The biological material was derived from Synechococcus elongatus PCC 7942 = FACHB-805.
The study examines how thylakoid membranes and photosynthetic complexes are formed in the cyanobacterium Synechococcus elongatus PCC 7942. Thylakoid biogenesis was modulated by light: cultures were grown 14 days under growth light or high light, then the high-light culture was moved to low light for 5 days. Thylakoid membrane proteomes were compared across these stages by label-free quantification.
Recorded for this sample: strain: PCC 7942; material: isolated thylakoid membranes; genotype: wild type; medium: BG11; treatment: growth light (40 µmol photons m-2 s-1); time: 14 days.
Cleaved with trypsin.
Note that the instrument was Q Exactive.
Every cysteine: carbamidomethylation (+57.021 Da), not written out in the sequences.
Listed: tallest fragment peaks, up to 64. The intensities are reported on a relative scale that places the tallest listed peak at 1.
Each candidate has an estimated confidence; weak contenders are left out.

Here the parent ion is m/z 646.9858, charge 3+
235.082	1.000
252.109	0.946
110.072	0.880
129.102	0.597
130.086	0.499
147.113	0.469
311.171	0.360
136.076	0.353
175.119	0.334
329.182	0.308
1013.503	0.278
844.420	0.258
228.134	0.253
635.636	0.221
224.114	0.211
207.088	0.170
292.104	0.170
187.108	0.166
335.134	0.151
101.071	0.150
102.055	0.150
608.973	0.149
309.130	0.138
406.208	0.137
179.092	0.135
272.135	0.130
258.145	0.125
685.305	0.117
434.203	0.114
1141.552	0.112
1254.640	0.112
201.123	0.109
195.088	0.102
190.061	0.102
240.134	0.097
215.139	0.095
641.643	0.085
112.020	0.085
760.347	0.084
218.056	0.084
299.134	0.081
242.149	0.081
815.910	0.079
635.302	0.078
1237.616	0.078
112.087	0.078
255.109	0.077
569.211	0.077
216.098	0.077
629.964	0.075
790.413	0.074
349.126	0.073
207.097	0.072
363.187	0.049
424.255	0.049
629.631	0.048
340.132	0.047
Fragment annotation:
m/z 147.113: y_1
m/z 363.187: y_3
m/z 760.347: y_7
m/z 1013.503: y_9
m/z 1141.552: y_10
m/z 1254.640: y_11
m/z 815.910: y_15^2
m/z 844.420: y_16^2
m/z 608.973: y_17^3
m/z 252.109: b_2
m/z 309.130: b_3
m/z 685.305: b_7
m/z 129.102: y_1-H2O
m/z 130.086: y_1-NH3
m/z 258.145: y_2-H2O
m/z 1237.616: y_11-NH3
m/z 235.082: b_2-NH3
m/z 292.104: b_3-NH3
m/z 349.126: b_4-NH3
m/z 569.211: b_6-NH3
m/z 224.114: a_2
m/z 195.088: internal HG
m/z 242.149: internal IQ
m/z 335.134: internal GGYG
m/z 101.071: Q immonium
m/z 102.055: E immonium
m/z 110.072: H immonium
m/z 112.087: R-NH3 immonium
m/z 136.076: Y immonium
ID: NHGGYGVIQPRPEGNSEK - probable
Modified residues: none | Error: +0.6 ppm | Intensity explained: 67% | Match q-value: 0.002 | Measured neutral mass: 1937.936 Da | Residues the ladder does not order: G4-V7, P10-R11, P12-N15, S16-E17